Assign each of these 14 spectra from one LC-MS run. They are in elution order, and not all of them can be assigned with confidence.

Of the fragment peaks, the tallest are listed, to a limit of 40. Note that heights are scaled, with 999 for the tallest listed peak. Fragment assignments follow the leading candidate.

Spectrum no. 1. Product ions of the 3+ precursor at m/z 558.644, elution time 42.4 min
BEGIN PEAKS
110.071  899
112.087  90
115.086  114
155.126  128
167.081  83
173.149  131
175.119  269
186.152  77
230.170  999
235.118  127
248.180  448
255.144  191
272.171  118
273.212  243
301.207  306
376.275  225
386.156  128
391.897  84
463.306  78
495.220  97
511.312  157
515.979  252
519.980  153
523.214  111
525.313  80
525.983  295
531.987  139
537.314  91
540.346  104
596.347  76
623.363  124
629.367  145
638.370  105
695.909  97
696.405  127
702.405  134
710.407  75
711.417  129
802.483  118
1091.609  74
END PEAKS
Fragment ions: y1 175.119 | y2 272.171 | b1 301.207 | b5^2+ 511.312 | y2-NH3 255.144 | y9-H3PO4^2+ 638.370 | b7-H3PO4^2+ 596.347 | a1 273.212 | prec-H3PO4^3+ 525.983 | imm. H 110.071 | imm. R-NH3 112.087 | cleaved tag 230.170
Best match: (+229.16)-APHK(+229.16)ES(+79.97)TLPR
ID confidence: 50%
Lower-ranked matches: (+229.16)-APHK(+229.16)EST(+79.97)LPR (confidence 45%)
The fragments leave the site open.

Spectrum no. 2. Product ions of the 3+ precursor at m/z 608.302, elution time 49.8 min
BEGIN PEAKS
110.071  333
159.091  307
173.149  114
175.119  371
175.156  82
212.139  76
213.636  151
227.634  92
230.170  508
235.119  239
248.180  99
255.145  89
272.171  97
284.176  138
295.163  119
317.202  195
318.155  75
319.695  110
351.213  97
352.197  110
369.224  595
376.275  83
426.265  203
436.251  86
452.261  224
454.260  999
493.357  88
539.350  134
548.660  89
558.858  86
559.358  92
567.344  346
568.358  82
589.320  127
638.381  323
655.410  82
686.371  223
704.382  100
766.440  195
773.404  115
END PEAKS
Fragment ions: y1 175.119 | y2 272.171 | y3 369.224 | b1 317.202 | b2 454.260 | b2^2+ 227.634 | b3 567.344 | b3^2+ 284.176 | b4 638.381 | b4^2+ 319.695 | b5 766.440 | y2-NH3 255.145 | y3-H2O 351.213 | y3-NH3 352.197 | y4-H3PO4 452.261 | y5-H3PO4 589.320 | y5-H3PO4^2+ 295.163 | y6-H3PO4 686.371 | y7-H3PO4 773.404 | b2-H2O 436.251 | a2 426.265 | a3 539.350 | internal PH 235.119 | imm. H 110.071 | imm. W 159.091 | cleaved tag 230.170
Best match: (+229.16)-SHIAQWSPHT(+79.97)PPR
ID confidence: 98%
Theoretical neutral mass: 1821.8879 Da

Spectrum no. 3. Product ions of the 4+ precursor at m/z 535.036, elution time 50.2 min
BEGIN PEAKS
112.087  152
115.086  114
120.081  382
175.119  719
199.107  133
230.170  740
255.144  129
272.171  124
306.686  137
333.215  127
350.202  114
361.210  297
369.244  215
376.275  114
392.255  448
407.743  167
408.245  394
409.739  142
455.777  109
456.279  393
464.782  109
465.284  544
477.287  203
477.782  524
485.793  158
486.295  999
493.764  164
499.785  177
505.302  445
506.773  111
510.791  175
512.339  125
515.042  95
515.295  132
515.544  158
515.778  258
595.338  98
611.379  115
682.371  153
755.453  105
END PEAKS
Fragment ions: y1 175.119 | y2 272.171 | y5^2+ 392.255 | y7^2+ 505.302 | b3^2+ 306.686 | b4^2+ 350.202 | y2-NH3 255.144 | b3-NH3 595.338 | b4-NH3 682.371 | b7-H3PO4^2+ 515.778 | internal GPK(+229.16) 512.339 | imm. R-NH3 112.087 | imm. F 120.081 | cleaved tag 230.170
Best match: (+229.16)-RPESFTT(+79.97)PEGPK(+229.16)PR
ID confidence: 70%
Lower-ranked matches: (+229.16)-RPESFT(+79.97)TPEGPK(+229.16)PR (confidence 20%)
The fragments leave the site open.

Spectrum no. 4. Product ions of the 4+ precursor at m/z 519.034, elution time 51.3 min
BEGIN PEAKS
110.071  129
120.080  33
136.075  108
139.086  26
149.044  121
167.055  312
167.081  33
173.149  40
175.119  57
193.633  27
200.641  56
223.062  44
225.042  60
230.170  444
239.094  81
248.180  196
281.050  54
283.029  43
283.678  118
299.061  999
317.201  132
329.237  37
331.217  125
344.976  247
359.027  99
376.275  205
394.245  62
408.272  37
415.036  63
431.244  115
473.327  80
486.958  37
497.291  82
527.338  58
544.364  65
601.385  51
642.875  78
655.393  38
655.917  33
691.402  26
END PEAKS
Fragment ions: y1 175.119 | y10^2+ 642.875 | y11^2+ 691.402 | b1 317.201 | b3-H3PO4 497.291 | cleaved tag 230.170
Best match: (+229.16)-SPT(+79.97)PPPSSK(+229.16)PSSIPR
ID confidence: 80%

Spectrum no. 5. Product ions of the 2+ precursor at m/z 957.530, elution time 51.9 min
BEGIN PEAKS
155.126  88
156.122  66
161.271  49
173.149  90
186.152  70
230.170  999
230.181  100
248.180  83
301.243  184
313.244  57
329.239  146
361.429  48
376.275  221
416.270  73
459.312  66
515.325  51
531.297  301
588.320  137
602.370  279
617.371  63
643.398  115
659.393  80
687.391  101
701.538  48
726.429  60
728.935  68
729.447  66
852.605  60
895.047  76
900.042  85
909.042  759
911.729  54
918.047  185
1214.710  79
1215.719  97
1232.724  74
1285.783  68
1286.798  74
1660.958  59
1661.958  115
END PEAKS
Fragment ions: y1 376.275 | y3 602.370 | b1 329.239 | b2 416.270 | b3 531.297 | b4 588.320 | b5 687.391 | y8-H3PO4 1285.783 | y8-H3PO4^2+ 643.398 | b8-H3PO4 1214.710 | a1 301.243 | a5 659.393 | cleaved tag 230.170 | b8-H3PO4 M+1 1215.719
Best match: (+229.16)-VSDGVTK(+229.16)S(+79.97)PEK(+229.16)
ID confidence: 80%
Lower-ranked matches: (+229.16)-VSDGVT(+79.97)K(+229.16)SPEK(+229.16) (confidence 15%)
The fragments leave the site open.

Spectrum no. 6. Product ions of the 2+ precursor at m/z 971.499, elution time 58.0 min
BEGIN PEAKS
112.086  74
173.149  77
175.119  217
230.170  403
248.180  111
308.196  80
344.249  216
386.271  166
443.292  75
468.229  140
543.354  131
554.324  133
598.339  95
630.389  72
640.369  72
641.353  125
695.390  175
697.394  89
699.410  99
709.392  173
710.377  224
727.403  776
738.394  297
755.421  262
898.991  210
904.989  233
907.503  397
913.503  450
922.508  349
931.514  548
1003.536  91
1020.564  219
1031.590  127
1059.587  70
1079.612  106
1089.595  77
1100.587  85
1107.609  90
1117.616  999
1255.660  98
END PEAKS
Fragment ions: y1 175.119 | y6 755.421 | y9 1020.564 | y10 1117.616 | b1 386.271 | b2 443.292 | y6-NH3 738.394 | y9-NH3 1003.536 | y10-NH3 1100.587 | b3-NH3 554.324 | b4-H2O 640.369 | b4-NH3 641.353 | b5-H3PO4 727.403 | b9-H3PO4 1089.595 | a3 543.354 | prec-H3PO4^2+ 922.508 | internal PPI 308.196 | internal PPIC(+57.02) 468.229 | imm. R-NH3 112.086 | cleaved tag 230.170
Best match: (+229.16)-RGQSS(+79.97)PPPAPPIC(+57.02)LR
ID confidence: 65%
Lower-ranked matches: (+229.16)-RGQS(+79.97)SPPPAPPIC(+57.02)LR (confidence 25%)
The fragments leave the site open.

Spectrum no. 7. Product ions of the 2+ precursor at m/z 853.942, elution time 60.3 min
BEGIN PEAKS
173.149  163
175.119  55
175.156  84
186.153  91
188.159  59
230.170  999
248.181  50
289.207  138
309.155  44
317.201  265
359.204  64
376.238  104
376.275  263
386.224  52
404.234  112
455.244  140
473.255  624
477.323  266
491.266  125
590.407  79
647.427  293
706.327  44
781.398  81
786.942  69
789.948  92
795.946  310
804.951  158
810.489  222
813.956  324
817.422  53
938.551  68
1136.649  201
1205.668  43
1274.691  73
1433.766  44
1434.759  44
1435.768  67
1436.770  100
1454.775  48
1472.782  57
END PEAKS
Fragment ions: y1 376.275 | y2 477.323 | y3 590.407 | y4 647.427 | y5 810.489 | y6 938.551 | y8 1136.649 | b1 317.201 | b2 404.234 | y9-H3PO4 1205.668 | b2-H2O 386.224 | b3-H3PO4 473.255 | a1 289.207 | a2 376.238 | prec-H3PO4^2+ 804.951 | cleaved tag 230.170
Best match: (+229.16)-SSS(+79.97)PTQYGLTK(+229.16)
ID confidence: 75%
Lower-ranked matches: (+229.16)-SSSPT(+79.97)QYGLTK(+229.16) (confidence 20%)
The fragments leave the site open.

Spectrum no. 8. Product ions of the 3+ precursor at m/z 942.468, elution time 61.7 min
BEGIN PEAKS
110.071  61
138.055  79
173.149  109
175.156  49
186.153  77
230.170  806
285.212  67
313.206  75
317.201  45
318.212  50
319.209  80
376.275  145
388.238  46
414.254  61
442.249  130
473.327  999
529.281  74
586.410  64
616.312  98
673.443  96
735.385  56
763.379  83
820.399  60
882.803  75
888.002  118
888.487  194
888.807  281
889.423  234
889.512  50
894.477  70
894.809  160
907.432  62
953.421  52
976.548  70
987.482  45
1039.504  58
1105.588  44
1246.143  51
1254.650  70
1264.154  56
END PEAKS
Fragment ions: y1 376.275 | y2 473.327 | y3 586.410 | y4 673.443 | y6 889.512 | y7 976.548 | y8 1105.588 | y12^2+ 888.002 | b2-CH4SO 442.249 | b3-CH4SO 529.281 | b4-CH4SO 616.312 | b5-CH4SO 763.379 | b6-CH4SO 820.399 | b7-H3PO4 953.421 | cleaved tag 230.170
Best match: (+229.16)-M(+15.99)ESSFGS(+79.97)PSK(+229.16)QESSESLPK(+229.16)
ID confidence: 45%
Lower-ranked matches: (+229.16)-M(+15.99)ES(+79.97)SFGSPSK(+229.16)QESSESLPK(+229.16) (confidence 25%); (+229.16)-M(+15.99)ESS(+79.97)FGSPSK(+229.16)QESSESLPK(+229.16) (confidence 20%)
The fragments leave the site open.

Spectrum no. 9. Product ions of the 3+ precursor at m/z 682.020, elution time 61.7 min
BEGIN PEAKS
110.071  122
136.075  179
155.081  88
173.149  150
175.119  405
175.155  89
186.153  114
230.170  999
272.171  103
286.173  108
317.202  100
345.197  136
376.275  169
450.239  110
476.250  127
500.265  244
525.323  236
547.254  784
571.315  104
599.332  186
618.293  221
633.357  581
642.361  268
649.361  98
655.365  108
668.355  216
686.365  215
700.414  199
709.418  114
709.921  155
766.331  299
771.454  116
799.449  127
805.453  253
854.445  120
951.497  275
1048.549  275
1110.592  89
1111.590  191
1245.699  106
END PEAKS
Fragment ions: y1 175.119 | y2 272.171 | y8 854.445 | y9 951.497 | y9^2+ 476.250 | y10 1048.549 | b1 317.202 | b3-H3PO4 500.265 | b4-H3PO4 599.332 | b5-H3PO4 686.365 | b5-H2O 766.331 | b6-H3PO4 799.449 | prec-H3PO4^3+ 649.361 | imm. H 110.071 | cleaved tag 230.170
Best match: (+229.16)-SNS(+79.97)VSLVPPGSSHTLPR
ID confidence: 95%
Theoretical neutral mass: 2043.0353 Da

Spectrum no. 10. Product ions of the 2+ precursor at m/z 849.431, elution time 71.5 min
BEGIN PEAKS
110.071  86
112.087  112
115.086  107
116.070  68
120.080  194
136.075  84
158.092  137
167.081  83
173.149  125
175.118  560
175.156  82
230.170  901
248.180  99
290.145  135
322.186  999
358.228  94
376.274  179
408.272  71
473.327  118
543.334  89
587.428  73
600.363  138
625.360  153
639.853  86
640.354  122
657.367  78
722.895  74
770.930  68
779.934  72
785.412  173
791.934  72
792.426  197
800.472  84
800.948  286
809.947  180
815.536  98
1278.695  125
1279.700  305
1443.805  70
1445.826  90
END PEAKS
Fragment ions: y1 175.118 | y2 322.186 | b2 358.228 | y1-NH3 158.092 | b5-NH3 625.360 | b11-H3PO4 1278.695 | b11-H3PO4^2+ 639.853 | imm. R-NH3 112.087 | imm. F 120.080 | cleaved tag 230.170 | b11-H3PO4^2+ M+1 640.354
Best match: (+229.16)-GAAGRPLELS(+79.97)DFR
ID confidence: 90%
Theoretical neutral mass: 1696.8501 Da

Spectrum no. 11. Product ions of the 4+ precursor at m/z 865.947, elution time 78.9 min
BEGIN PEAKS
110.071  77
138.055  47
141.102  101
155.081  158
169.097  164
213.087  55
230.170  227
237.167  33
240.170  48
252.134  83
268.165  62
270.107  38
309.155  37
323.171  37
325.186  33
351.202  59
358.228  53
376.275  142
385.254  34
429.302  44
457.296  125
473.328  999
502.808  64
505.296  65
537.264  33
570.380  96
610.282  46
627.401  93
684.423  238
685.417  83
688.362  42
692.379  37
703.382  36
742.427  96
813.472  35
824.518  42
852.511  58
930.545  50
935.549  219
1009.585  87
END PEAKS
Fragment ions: y1 376.275 | y2 473.328 | y2^2+ 237.167 | y5 742.427 | y8 1009.585 | y8^2+ 505.296 | b2 358.228 | b3 457.296 | b4 570.380 | b5 627.401 | b6 684.423 | b8 852.511 | b9-H3PO4 935.549 | a3 429.302 | a8 824.518 | internal PA-CO 141.102 | internal GP 155.081 | internal PA 169.097 | internal PD 213.087 | internal PGP 252.134 | internal PAV 268.165 | internal GPD 270.107 | internal GPGP 309.155 | internal PGPA 323.171 | internal LGGP 325.186 | internal PGLGPD 537.264 | cleaved tag 230.170
Best match: (+229.16)-AGVLGGPAT(+79.97)PASGPGPASAEPAVTEPGLGPDPK(+229.16)
ID confidence: 65%
Lower-ranked matches: (+229.16)-AGVLGGPATPASGPGPAS(+79.97)AEPAVTEPGLGPDPK(+229.16) (confidence 10%); (+229.16)-AGVLGGPATPAS(+79.97)GPGPASAEPAVTEPGLGPDPK(+229.16) (confidence 5%); (+229.16)-AGVLGGPATPASGPGPASAEPAVT(+79.97)EPGLGPDPK(+229.16) (confidence 5%)
The fragments leave the site open.

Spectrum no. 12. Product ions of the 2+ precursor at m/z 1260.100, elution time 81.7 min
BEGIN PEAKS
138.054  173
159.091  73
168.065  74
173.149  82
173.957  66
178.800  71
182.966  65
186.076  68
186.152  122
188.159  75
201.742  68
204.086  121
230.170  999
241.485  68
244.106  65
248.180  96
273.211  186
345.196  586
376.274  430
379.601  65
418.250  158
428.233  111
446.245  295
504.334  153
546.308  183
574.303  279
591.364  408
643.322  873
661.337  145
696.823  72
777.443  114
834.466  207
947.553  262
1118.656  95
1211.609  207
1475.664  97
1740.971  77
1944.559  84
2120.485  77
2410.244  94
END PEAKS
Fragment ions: y1 376.274 | y2 504.334 | y3 591.364 | y4 777.443 | y5 834.466 | y6 947.553 | b1 345.196 | b2 446.245 | b3 574.303 | b4 661.337 | b2-H2O 428.233 | b4-H2O 643.322 | a2 418.250 | a3 546.308 | internal GW 244.106 | imm. W 159.091 | cleaved tag 230.170
Best match: (+229.16)-DTQSPS(+79.97)TC(+57.02)SEGLLGWSQK(+229.16)
ID confidence: 55%
Lower-ranked matches: (+229.16)-DTQSPST(+79.97)C(+57.02)SEGLLGWSQK(+229.16) (confidence 20%); (+229.16)-DTQSPSTC(+57.02)S(+79.97)EGLLGWSQK(+229.16) (confidence 15%); (+229.16)-DTQS(+79.97)PSTC(+57.02)SEGLLGWSQK(+229.16) (confidence 10%)
The fragments leave the site open.

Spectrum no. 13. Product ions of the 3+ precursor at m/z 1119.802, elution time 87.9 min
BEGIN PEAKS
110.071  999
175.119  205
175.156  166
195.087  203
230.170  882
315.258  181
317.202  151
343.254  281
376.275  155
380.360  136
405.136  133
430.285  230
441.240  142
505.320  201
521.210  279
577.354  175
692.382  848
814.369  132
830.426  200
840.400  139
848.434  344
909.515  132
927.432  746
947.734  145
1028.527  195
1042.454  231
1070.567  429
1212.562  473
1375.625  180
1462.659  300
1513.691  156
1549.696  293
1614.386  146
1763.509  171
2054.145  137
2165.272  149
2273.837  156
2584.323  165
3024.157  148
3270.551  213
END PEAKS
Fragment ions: y1 175.119 | y7 840.400 | y8 927.432 | y9 1042.454 | y11 1212.562 | y12 1375.625 | y13 1462.659 | y14 1549.696 | b1 343.254 | b2 430.285 | b3 577.354 | b4 692.382 | b6-H3PO4 848.434 | a1 315.258 | internal GH 195.087 | imm. H 110.071 | cleaved tag 230.170
Best match: (+229.16)-LSFDSS(+79.97)PTSS(+79.97)TDGHSSYGLDSGFC(+57.02)TISR
ID confidence: 20%
Lower-ranked matches: (+229.16)-LSFDSS(+79.97)PTS(+79.97)STDGHSSYGLDSGFC(+57.02)TISR (confidence 20%); (+229.16)-LSFDSS(+79.97)PTSST(+79.97)DGHSSYGLDSGFC(+57.02)TISR (confidence 15%); (+229.16)-LSFDSS(+79.97)PT(+79.97)SSTDGHSSYGLDSGFC(+57.02)TISR (confidence 10%)
The fragments leave the site open.

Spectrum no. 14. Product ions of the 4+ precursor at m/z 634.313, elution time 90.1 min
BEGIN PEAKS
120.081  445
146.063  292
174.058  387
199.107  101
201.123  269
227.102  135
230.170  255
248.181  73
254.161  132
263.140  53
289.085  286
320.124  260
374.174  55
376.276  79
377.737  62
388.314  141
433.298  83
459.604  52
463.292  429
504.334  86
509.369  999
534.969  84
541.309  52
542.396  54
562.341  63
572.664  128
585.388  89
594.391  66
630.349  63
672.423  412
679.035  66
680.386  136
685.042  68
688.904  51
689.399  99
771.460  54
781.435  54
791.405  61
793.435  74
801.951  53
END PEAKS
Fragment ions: y1 376.276 | y2 433.298 | y3 504.334 | y5 672.423 | y7^2+ 463.292 | b1 174.058 | b2 289.085 | y11-H3PO4^2+ 688.904 | y13-H3PO4^2+ 801.951 | a1 146.063 | a3 374.174 | internal PE-CO 199.107 | internal PE 227.102 | internal PR 254.161 | internal FGD 320.124 | imm. F 120.081 | cleaved tag 230.170
Best match: (+42.01)-MDLFGDLPEPERS(+79.97)PRPAAGK(+229.16)
ID confidence: 90%
Theoretical neutral mass: 2533.2239 Da

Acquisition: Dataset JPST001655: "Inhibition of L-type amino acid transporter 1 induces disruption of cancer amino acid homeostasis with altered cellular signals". In terms of species, the sample is from Homo sapiens. Protease used: trypsin. For these measurements the instrument was Q Exactive.